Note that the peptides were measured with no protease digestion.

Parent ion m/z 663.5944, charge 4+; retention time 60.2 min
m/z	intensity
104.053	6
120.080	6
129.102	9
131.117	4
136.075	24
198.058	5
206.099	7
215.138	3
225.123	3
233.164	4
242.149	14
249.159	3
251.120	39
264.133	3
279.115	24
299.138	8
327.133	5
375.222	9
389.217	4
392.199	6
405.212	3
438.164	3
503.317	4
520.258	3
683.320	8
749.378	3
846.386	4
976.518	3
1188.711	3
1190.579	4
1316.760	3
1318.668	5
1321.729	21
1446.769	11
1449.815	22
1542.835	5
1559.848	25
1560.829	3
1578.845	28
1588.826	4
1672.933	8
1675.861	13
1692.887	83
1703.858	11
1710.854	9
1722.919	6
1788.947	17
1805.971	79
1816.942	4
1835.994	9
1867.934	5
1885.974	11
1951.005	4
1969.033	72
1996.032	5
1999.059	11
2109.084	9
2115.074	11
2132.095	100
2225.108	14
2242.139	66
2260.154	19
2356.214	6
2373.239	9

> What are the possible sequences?
1) MFLQYYLNEQGERVYTLKKLD | 0.99

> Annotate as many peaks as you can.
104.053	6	imm. M
120.080	6	imm. F
129.102	9	?
131.117	4	?
136.075	24	imm. Y
198.058	5	?
206.099	7	?
215.138	3	internal TL
225.123	3	?
233.164	4	?
242.149	14	internal LQ
249.159	3	?
251.120	39	a2
264.133	3	?
279.115	24	b2
299.138	8	internal YY-CO
327.133	5	internal YY
375.222	9	y3
389.217	4	internal FLQ
392.199	6	b3
405.212	3	internal LQY
438.164	3	?
503.317	4	y4
520.258	3	b4
683.320	8	b5
749.378	3	?
846.386	4	b6
976.518	3	?
1188.711	3	?
1190.579	4	?
1316.760	3	?
1318.668	5	?
1321.729	21	?
1446.769	11	?
1449.815	22	y12
1542.835	5	?
1559.848	25	?
1560.829	3	y13-H2O
1578.845	28	y13
1588.826	4	?
1672.933	8	?
1675.861	13	y14-NH3
1692.887	83	y14
1703.858	11	?
1710.854	9	?
1722.919	6	?
1788.947	17	y15-NH3
1805.971	79	y15
1816.942	4	?
1835.994	9	?
1867.934	5	?
1885.974	11	?
1951.005	4	?
1969.033	72	y16
1996.032	5	?
1999.059	11	?
2109.084	9	?
2115.074	11	y17-NH3
2132.095	100	y17
2225.108	14	?
2242.139	66	y18-H2O
2260.154	19	y18
2356.214	6	y19-NH3
2373.239	9	y19

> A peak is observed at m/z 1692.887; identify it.
At m/z 1692.887 the ion is y14, which denotes the last 14 residues (NEQGERVYTLKKLD), charge 1+.

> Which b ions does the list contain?
b2, b3, b4, b5 and b6.

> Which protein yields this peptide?
H/ACA ribonucleoprotein complex subunit 3 (NOP10, Q3ZBF2), residues 1 to 21.

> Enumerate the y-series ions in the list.
y3, y4, y12, y13, y14, y15, y16, y17, y18 and y19.